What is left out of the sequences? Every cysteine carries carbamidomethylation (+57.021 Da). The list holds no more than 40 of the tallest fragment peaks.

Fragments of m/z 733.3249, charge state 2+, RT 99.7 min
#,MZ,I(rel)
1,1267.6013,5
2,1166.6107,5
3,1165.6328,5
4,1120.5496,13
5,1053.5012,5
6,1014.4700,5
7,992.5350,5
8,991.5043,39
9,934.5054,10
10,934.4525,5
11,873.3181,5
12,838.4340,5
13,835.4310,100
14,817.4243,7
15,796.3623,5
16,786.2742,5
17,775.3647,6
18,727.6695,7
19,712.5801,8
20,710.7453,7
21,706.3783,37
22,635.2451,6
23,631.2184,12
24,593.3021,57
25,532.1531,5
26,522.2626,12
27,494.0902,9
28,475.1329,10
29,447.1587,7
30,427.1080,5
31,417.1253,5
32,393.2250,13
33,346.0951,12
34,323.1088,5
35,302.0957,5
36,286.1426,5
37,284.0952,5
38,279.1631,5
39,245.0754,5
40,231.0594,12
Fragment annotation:
393.2250,y3 +FAR
522.2626,y4 +E
593.3021,y5 +A
706.3783,y6 +I
835.4310,y7 +E
934.5054,y8 +V
991.5043,y9 +G
1120.5496,y10 +E
231.0594,b2 +DD
475.1329,b4 +DE
532.1531,b5 +G
631.2184,b6 +V
817.4243,y7-H2O
245.0754,int(DE)
302.0957,int(DEG)
417.1253,int(DDEG)
Match: DDDEGVEIAEFAR [very high]
Formula: C61H92N16O26; Mass error: -1.1 ppm; Explained intensity: 71%; Bonds covered: 9 of 12; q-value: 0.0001; Observed mass: 1464.635 Da

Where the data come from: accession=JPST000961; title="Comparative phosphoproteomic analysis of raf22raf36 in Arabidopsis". The specimen is from Arabidopsis thaliana. The peptides result from digestion with trypsin. Spectra were acquired on TripleTOF 5600.